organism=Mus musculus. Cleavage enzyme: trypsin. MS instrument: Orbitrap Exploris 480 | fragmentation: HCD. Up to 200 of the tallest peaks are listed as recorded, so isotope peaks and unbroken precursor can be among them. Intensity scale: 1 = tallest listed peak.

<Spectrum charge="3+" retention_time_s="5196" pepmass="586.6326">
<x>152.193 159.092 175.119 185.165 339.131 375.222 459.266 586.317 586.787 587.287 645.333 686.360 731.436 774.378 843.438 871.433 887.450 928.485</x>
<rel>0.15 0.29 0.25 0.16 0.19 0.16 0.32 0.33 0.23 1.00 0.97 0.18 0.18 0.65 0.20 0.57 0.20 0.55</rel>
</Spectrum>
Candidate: KLQEEGWLEGELNGR (confidence 90%)
Mods: none
Elemental formula: C76H120N22O26
Error: +0.9 ppm
Matched intensity: 53%
Cleavages seen: 5 of 14
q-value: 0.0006
Taxon: Mus musculus
Precursor neutral mass: 1756.876 Da
Stretches of unproven order: K1-W7, G10-E11, L12-G14
Peaks accounted for:
  159.09 W immonium
  175.12 y1+
  459.27 y4+
  645.33 y6+
  774.38 y7+
  843.44 a7+
  871.43 b7+
  887.45 y8+